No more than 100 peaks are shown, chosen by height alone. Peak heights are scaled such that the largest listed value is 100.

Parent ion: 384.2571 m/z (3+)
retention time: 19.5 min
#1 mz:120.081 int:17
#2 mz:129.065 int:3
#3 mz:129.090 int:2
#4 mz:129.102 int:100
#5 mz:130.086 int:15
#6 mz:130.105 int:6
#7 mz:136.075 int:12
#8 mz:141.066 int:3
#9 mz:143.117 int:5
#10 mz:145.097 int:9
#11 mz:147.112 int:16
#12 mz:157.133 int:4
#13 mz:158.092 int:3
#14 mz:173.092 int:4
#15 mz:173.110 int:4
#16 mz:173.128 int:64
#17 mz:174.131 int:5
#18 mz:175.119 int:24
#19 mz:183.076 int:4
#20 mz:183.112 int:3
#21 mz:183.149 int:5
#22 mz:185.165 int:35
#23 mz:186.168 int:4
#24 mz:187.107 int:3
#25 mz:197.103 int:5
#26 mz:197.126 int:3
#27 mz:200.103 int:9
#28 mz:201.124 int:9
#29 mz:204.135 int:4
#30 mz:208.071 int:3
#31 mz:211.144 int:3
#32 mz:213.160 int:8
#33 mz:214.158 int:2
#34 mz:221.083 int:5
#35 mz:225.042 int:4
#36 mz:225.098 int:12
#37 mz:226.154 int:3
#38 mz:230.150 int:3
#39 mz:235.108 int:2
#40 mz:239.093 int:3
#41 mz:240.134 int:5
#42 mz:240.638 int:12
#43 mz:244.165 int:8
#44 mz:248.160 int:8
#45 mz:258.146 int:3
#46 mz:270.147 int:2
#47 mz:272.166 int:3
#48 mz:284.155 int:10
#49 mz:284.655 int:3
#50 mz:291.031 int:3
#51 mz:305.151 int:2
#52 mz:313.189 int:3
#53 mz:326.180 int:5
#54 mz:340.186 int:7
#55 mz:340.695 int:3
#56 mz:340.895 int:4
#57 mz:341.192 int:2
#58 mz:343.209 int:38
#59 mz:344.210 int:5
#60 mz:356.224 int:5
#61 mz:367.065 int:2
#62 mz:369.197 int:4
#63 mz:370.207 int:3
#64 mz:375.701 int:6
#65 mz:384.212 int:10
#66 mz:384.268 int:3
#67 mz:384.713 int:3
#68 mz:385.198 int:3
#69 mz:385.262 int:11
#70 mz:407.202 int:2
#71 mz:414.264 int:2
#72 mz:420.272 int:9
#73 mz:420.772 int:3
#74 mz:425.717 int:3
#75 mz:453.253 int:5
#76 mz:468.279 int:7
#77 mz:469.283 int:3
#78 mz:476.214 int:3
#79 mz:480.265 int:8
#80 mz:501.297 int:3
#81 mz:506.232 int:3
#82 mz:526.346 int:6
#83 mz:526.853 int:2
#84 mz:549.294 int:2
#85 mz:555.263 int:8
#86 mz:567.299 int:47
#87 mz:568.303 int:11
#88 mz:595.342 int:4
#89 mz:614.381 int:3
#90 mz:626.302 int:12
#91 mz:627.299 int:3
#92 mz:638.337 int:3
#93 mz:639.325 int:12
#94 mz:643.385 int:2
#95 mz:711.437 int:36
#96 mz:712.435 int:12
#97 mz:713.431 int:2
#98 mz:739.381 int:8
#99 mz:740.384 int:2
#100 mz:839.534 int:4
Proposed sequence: VLVKPLEKPK
Chance of being right: 99%
Mass error: +0.8 ppm | Bond coverage: 8 of 9 | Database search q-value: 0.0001 | Observed mass: 1149.749 Da
Assignments: y(1)+ = 147.112, y(2)+ = 244.165, y(4)+ = 501.297, y(5)+ = 614.381, y(6)+ = 711.437, y(6)++ = 356.224, y(7)+ = 839.534, y(7)++ = 420.272, y(9)++ = 526.346, b(2)+ = 213.160, y(1)-H2O+ = 129.102, y(1)-NH3+ = 130.086, y(2)-H2O+ = 226.154, a(2)+ = 185.165, y(1)-H2O+ M+1 = 130.105, a(2)+ M+1 = 186.168, y(7)++ M+1 = 420.772, y(9)++ M+1 = 526.853, y(6)+ M+1 = 712.435

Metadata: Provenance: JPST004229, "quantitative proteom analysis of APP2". This one is from Arabidopsis thaliana. Protein digestion was performed with trypsin. Instrument and fragmentation method: Orbitrap Exploris 480, HCD.